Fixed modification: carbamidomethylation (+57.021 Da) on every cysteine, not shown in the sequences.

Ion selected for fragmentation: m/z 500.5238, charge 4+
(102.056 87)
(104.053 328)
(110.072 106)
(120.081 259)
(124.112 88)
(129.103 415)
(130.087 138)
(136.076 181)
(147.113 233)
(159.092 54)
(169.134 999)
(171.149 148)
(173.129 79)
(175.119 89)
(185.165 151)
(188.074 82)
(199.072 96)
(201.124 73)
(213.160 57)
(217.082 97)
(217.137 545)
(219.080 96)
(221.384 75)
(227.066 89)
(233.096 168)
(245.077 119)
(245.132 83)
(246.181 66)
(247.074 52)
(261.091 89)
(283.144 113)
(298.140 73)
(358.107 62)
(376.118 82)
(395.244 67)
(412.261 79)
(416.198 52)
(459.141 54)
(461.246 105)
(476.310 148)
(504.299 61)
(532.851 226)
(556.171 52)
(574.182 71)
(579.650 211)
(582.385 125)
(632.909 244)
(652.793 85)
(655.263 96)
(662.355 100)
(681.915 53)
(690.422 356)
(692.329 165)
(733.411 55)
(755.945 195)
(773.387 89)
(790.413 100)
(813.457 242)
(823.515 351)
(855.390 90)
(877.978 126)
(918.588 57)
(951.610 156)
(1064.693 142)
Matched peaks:
102.056 imm. E
104.053 imm. M
129.103 y1-H2O
130.087 y1-NH3
147.113 y1
173.129 y3++
185.165 VI-CO internal
199.072 DT-H2O internal
201.124 TV internal
213.160 VI internal
217.082 DT internal
217.137 a2
219.080 DM-CO internal
227.066 ED-H2O internal
233.096 ME-CO internal
245.077 ED internal
245.132 b2
246.181 y2
247.074 DM internal
261.091 ME internal
358.107 MED-H2O internal
376.118 MED internal
412.261 y7++
476.310 y8++
504.299 y13+++
532.851 y9++
582.385 y10++
632.909 y11++
681.915 y12-NH3++
690.422 y12++
755.945 y13++
813.457 y14++
823.515 y7
877.978 y15++
951.610 y8
1064.693 y9
Best hit: LMEDMDTVIKPRPQVVK - 99%
PTMs: none | Mass error: +0.9 ppm | Intensity explained: 61% | From protein: Calmodulin-regulated spectrin-associated protein 2 (CAMSAP2, Q08AD1) | Location: 1244-1260 | Precursor neutral mass: 1998.066 Da

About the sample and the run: The sample was sourced from Homo sapiens. The sample: material: bladder tissue; method: LC-MS/MS, Q Exactive HF. enzyme=trypsin. Spectra were acquired by HCD fragmentation.